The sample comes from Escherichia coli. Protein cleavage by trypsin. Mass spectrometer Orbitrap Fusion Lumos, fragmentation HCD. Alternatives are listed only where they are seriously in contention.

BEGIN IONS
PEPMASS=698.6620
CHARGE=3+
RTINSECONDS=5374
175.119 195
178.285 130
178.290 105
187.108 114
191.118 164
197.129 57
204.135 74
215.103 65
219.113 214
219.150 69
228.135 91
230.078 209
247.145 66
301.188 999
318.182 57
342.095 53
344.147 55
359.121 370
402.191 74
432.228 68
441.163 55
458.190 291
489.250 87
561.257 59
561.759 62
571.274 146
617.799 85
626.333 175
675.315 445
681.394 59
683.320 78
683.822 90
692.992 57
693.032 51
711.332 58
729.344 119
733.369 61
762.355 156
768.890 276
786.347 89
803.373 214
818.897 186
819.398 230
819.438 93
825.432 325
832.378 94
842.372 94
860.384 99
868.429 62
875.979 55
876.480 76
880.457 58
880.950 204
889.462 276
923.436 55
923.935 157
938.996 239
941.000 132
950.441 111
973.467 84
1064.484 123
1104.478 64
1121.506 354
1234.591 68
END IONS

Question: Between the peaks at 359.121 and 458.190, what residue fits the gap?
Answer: Between the peaks lies a gap of 99.069, matching valine (V), for which the residue mass is 99.068.

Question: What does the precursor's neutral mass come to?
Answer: 2092.964 Da. Working: subtract the proton mass 1.00728 from the m/z, then multiply by 3.

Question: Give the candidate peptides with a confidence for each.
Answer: DNEVLGTMIGNFQGEGMPGK
Estimated confidence: 0.99

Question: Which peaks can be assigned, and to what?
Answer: 187.108 = y2-NH3, 204.135 = y2, 230.078 = b2, 301.188 = y3, 342.095 = b3-NH3, 359.121 = b3, 402.191 = y8²⁺, 432.228 = y4, 441.163 = b4-NH3, 458.190 = b4, 489.250 = y5, 561.257 = y11²⁺, 561.759 = y11²⁺+i, 571.274 = b5, 617.799 = y12²⁺, 675.315 = y7, 683.320 = y13²⁺, 683.822 = y13²⁺+i, 692.992 = parent-NH3³⁺, 711.332 = b7-H2O, 729.344 = b7, 762.355 = y15²⁺, 786.347 = y8-NH3, 803.373 = y8, 818.897 = y16²⁺, 819.398 = y16²⁺+i, 842.372 = b8-H2O, 860.384 = b8, 868.429 = y17²⁺, 950.441 = y9, 973.467 = b9, 1064.484 = y10, 1104.478 = y11-NH3, 1121.506 = y11, 1234.591 = y12

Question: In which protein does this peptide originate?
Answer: Uronate isomerase (uxaC, P0A8G3), residues 355 to 374.

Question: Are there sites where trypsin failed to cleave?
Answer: No missed cleavages.